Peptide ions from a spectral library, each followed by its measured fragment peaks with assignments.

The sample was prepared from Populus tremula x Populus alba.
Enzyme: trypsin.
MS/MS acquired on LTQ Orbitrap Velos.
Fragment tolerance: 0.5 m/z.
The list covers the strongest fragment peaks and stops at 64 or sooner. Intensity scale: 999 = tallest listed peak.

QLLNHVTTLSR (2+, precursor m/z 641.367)
196.11, 48; 198.15, 44; 224.13, 70 = b2-H2O; 238.08, 30; 262.10, 61 = y2;
289.17, 31 = y5^2; 294.11, 32; 295.13, 34; 322.45, 74; 337.20, 55 = b3-H2O;
355.04, 122 = b3; 356.10, 170; 375.29, 93 = y3; 395.13, 45; 407.37, 92 = y7^2;
408.18, 39; 411.41, 55; 438.54, 61; 451.37, 85 = b4-H2O; 464.24, 80 = y8^2;
464.89, 76; 476.24, 160 = y4; 556.01, 213; 561.24, 278; 577.32, 999 = y5;
578.35, 361 = y5 iso1; 589.13, 441; 597.04, 285; 604.63, 420; 605.66, 474;
614.70, 342; 671.52, 99; 676.43, 396 = y6; 677.49, 135 = y6 iso1; 678.53, 96;
688.51, 155 = b6-NH3; 707.24, 62; 734.82, 44; 771.75, 54; 789.56, 65 = b7-NH3;
790.66, 61; 813.56, 379 = y7; 814.61, 125 = y7 iso1; 822.50, 81; 836.03, 48;
854.68, 118; 858.99, 42; 861.71, 44; 866.76, 43; 911.40, 37;
927.63, 228 = y8; 928.55, 101 = y8 iso1; 951.58, 121; 968.72, 43; 972.61, 47;
985.68, 69; 996.63, 53; 1023.63, 45 = y9-NH3; 1024.63, 59; 1040.75, 164 = y9;
1041.65, 112 = y9 iso1; 1071.56, 52; 1098.38, 32; 1105.68, 39
Estimated probability: 99%